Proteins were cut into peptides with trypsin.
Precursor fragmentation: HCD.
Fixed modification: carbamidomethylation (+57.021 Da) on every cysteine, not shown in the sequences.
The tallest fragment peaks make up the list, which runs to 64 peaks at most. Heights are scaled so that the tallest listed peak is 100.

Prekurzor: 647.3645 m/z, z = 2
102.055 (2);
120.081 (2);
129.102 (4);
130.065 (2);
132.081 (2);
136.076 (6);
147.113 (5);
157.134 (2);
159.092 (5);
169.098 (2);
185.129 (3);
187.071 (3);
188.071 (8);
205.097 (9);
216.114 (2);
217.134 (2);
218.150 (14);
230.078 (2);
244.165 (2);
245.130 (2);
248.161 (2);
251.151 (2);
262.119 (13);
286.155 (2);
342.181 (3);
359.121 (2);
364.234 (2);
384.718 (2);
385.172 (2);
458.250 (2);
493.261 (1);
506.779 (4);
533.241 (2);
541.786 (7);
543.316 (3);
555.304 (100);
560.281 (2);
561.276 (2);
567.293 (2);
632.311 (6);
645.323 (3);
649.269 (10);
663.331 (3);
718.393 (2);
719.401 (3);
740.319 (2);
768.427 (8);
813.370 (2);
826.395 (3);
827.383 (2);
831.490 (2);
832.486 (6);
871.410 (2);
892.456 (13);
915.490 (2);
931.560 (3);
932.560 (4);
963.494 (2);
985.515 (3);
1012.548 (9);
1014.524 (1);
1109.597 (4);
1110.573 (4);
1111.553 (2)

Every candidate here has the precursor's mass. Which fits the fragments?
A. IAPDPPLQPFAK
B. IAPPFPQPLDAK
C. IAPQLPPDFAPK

Final answer: B, IAPPFPQPLDAK. Totals of matched b and y ions: 7 for A, 12 for B and 7 for C.

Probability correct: 99%
Annotation: 147.113 is y1, 218.150 is y2, 543.316 is y5, 768.427 is y7, 384.718 is y7++, 915.490 is y8, 458.250 is y8++, 1012.548 is y9, 506.779 is y9++, 1109.597 is y10, 555.304 is y10++, 185.129 is b2, 129.102 is y1-H2O, 157.134 is a2, 169.098 is int. AP, 187.071 is int. DA, 217.134 is int. PF-CO, 245.130 is int. PF, 342.181 is int. PPF, 567.293 is int. PPFPQ, 120.081 is immonium F